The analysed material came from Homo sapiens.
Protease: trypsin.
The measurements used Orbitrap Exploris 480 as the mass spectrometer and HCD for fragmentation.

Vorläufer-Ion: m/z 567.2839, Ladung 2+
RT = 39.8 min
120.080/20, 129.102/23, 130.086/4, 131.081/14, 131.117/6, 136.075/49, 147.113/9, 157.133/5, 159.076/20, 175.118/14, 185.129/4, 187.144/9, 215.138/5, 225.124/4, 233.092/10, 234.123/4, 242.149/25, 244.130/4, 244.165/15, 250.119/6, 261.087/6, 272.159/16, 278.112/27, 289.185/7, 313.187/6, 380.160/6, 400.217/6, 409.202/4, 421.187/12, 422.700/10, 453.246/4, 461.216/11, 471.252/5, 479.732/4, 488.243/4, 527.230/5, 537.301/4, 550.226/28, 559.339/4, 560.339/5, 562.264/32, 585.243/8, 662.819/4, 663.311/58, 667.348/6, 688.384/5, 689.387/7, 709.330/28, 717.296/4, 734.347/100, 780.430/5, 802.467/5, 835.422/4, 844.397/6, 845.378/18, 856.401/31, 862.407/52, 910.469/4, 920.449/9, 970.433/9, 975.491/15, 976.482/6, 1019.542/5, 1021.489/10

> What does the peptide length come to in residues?
The peptide is 10 residues long.

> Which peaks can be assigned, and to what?
y6 (734.347), y5 (663.311), y7 (862.407), y4 (550.226), internal LQ (242.149), b2 (159.076), y7-17 (845.378), b3 (272.159), y8 (975.491), a3 (244.165), a2 (131.081), y1 (175.118), y3 (421.187), y7-18^2+ (422.700), internal ALQ (313.187), b4 (400.217), y7-18 (844.397), b5 (471.252), internal AL-28 (157.133), y8^2+ (488.243), internal AL (185.129), y8-17^2+ (479.732), b5-18 (453.246)

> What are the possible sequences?
#1 SALQALEMDR (almost certain)